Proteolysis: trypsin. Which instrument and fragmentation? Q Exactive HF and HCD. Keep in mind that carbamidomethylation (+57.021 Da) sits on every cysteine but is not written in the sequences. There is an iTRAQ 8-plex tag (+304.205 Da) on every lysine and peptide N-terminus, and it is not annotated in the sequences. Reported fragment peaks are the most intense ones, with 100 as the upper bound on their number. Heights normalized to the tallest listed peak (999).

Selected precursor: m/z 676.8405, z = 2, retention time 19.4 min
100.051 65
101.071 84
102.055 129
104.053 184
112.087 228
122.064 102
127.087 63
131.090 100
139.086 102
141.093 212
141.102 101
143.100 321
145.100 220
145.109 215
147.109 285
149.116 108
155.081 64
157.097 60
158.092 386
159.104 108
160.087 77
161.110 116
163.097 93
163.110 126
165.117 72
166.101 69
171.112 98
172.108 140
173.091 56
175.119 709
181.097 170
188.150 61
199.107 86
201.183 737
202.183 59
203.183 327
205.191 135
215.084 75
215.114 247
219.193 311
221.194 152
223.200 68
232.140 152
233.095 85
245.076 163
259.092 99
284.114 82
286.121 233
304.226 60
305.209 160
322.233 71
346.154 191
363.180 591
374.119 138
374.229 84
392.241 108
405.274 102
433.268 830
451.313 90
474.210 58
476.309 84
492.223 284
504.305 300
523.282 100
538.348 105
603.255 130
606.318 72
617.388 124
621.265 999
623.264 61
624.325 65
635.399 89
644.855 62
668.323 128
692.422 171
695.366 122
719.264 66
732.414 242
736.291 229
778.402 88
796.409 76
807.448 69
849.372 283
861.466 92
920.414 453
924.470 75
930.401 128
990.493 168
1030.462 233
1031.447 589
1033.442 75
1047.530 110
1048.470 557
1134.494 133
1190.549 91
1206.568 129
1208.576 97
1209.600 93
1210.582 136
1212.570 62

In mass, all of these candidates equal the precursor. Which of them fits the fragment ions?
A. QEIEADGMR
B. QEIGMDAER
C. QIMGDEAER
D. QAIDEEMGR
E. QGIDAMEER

QAIDEEMGR, labeled D. Match counts for b and y ions: 6 for A, 5 for B, 3 for C, 14 for D and 3 for E.

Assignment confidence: very high, 99%
Explained peaks:
175.119  y1+
232.140  y2+
363.180  y3+
492.223  y4+
621.265  y5+
736.291  y6+
849.372  y7+
920.414  y8+
433.268  b1+
504.305  b2+
617.388  b3+
732.414  b4+
861.466  b5+
990.493  b6+
158.092  y1-NH3+
215.114  y2-NH3+
346.154  y3-NH3+
474.210  y4-H2O+
603.255  y5-H2O+
719.264  y6-NH3+
405.274  a1+
476.309  a2+
668.323  p-NH3++
374.119  int DEE
101.071  Imm-Q
102.055  Imm-E
104.053  Imm-M
112.087  Imm-R-NH3